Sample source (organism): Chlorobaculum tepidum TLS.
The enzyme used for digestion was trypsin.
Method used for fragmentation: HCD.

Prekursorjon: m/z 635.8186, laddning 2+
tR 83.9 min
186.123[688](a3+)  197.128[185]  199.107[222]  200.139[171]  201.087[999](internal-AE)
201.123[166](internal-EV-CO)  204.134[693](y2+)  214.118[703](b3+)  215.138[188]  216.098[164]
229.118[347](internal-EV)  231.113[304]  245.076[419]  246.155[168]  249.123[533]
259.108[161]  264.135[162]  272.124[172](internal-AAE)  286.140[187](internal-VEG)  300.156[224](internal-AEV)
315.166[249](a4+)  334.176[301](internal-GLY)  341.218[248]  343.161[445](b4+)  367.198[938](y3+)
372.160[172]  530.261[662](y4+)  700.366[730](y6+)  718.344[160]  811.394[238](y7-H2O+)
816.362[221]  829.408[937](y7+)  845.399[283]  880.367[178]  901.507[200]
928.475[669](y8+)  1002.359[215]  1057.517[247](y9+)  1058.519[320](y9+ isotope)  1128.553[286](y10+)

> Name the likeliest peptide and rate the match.
AAAEVEGLYYGK
Confidence: 99%